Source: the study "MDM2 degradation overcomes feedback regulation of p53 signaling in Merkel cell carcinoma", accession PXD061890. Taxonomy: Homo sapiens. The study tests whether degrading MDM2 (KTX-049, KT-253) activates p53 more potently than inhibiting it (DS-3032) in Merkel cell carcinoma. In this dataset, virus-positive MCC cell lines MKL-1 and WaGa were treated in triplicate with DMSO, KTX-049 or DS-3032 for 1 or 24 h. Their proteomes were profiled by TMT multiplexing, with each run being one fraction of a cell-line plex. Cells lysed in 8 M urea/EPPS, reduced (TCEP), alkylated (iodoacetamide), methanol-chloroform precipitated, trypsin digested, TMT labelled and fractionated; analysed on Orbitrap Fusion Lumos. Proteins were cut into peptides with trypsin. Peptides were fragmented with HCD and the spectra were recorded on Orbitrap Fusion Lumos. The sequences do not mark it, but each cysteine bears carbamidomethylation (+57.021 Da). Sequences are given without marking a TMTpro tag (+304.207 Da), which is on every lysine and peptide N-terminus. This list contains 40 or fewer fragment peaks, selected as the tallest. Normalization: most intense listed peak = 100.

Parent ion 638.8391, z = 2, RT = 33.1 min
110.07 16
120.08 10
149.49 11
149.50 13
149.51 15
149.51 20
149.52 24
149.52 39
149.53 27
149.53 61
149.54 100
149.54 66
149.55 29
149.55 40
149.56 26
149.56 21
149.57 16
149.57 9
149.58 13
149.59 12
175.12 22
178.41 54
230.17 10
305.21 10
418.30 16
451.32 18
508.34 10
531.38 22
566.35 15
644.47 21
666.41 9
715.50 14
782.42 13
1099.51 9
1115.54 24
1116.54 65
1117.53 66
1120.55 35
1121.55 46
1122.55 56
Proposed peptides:
1. TIFFCER: highly likely
Formula: C52[13C]7H90N12[15N]2O15S | Theoretical neutral mass: 1275.6606 Da | Share of listed intensity explained: 5% | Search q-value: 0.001 | Protein: Cadherin-1 (CDH1, P12830) | Location: 599-605 | Species: Homo sapiens | Precursor neutral mass: 1275.664 Da | Residues whose order the peaks leave open: T1-F3, F4-E6
Identified fragments: 120.08 imm F, 175.12 y1, 305.21 intact tag, 666.41 b3